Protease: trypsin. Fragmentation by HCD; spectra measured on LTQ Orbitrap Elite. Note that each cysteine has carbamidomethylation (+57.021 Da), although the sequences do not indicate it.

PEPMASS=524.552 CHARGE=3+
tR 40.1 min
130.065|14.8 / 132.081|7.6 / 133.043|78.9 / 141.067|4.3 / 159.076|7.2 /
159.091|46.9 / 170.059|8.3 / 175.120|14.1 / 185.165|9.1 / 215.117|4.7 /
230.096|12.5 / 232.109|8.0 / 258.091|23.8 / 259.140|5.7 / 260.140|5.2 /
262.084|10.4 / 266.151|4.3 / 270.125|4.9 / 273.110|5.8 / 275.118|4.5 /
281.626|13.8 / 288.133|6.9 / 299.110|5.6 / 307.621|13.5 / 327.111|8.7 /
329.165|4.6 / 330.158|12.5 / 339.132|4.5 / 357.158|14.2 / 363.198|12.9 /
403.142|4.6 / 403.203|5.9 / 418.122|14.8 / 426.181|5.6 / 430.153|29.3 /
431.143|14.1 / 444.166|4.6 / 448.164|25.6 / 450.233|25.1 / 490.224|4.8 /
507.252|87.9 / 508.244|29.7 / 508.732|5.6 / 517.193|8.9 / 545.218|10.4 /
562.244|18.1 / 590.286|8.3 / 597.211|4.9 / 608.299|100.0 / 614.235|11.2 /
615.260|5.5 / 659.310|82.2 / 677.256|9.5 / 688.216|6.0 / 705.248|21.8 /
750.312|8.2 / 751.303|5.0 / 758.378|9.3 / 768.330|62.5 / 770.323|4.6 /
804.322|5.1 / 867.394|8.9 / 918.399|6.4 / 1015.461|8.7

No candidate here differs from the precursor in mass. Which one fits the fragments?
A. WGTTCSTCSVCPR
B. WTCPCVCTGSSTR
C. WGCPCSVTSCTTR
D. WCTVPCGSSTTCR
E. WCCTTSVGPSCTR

Answer: B
The matched b and y ions number 1 for A, 12 for B, 1 for C, 4 for D and 1 for E.

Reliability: almost certain
Marked peaks: imm. C(cam) at 133.043, int(TG-H2O) at 141.067, int(TG) at 159.076, imm. W at 159.091, y1 at 175.120, int(CP-CO) at 230.096, int(CP) at 258.091, y2-NH3 at 259.140, a2 at 260.140, int(TC) at 262.084, b2-H2O at 270.125, b2 at 288.133, int(PCV) at 357.158, y3 at 363.198, int(CPC) at 418.122, b3-H2O at 430.153, b3 at 448.164, y4 at 450.233, y5-NH3 at 490.224, y5 at 507.252, int(CPCV) at 517.193, b4 at 545.218, y6-H2O at 590.286, y6 at 608.299, a5 at 677.256, b5 at 705.248, y7-NH3 at 751.303, y7 at 768.330, b6 at 804.322, y8 at 867.394